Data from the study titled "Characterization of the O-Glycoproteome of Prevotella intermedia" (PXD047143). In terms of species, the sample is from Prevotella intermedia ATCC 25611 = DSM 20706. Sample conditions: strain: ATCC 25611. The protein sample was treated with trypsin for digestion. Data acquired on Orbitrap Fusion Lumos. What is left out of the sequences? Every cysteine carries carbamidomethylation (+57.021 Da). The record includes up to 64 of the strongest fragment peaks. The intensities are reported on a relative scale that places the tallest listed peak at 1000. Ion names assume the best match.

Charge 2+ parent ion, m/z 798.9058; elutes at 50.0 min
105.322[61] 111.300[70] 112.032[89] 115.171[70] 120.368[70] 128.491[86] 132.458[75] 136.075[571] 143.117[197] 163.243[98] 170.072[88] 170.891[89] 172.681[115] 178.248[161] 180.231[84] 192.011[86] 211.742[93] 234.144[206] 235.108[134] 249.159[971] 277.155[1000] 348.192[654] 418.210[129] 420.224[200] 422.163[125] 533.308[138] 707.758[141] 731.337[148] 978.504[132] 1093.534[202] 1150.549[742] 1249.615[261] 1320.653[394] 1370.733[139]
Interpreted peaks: y2 +SK (234.144) | y3 +W (420.224) | y4 +L (533.308) | y7 +NLW(+31.99) (978.504) | y8 +D (1093.534) | y9 +G (1150.549) | y10 +V (1249.615) | y11 +A (1320.653) | b2 +IY (277.155) | b3 +A (348.192) | a2 (249.159) | int YA (235.108) | imm. Y (136.075)
ID: IYAVGDNLW(+31.99)LWSK
How sure: 0.85
Modifications: dioxidation on W9; Chemical formula: C76H109N17O21; Calculated monoisotopic mass: 1595.7984 Da; Share of listed intensity explained: 72%; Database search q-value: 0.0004; Precursor neutral mass: 1595.797 Da